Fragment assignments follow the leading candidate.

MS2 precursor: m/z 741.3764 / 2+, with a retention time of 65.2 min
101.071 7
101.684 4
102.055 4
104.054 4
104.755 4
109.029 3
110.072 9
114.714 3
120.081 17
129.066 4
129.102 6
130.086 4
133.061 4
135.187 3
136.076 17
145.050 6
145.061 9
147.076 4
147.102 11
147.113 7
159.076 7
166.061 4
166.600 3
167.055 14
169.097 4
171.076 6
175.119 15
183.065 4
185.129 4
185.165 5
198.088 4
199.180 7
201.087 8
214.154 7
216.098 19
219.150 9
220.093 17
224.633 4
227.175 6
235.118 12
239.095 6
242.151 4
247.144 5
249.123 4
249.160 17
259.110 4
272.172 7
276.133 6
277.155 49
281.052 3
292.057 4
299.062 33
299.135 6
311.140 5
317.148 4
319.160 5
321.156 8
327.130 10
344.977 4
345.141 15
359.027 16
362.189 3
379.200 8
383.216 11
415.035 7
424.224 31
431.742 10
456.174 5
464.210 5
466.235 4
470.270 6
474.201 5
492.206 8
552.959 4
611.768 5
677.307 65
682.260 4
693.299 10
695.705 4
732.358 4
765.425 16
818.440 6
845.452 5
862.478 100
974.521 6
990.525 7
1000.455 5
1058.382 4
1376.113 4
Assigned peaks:
* 101.071 = imm Q
* 102.055 = imm E
* 120.081 = imm F
* 145.061 = b2
* 175.119 = y1
* 198.088 = b3-H2O
* 216.098 = b3
* 272.172 = y2
* 327.130 = b4-H2O
* 345.141 = b4
* 383.216 = y7++
* 431.742 = y8++
* 470.270 = y4
* 474.201 = b5-H2O
* 492.206 = b5
* 732.358 = precursor-H2O++
* 765.425 = y7
* 845.452 = y8-NH3
* 862.478 = y8
* 990.525 = y9
Top candidate: SGAEFQPPPTPTPR, probability 99%
Modifications: none | Monoisotopic mass: 1480.7310 Da | Precursor error: +4.9 ppm | Explained intensity: 32% | Bond coverage: 9 of 13 | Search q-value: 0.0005

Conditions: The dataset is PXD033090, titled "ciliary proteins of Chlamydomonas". Taxonomy: Chlamydomonas reinhardtii. Sample details: strain: 21gr (CC-1690, mt+); genotype: wild type; material: cilia. The digestion used trypsin. The mass spectrometer used was Q Exactive HF, with HCD as the fragmentation method.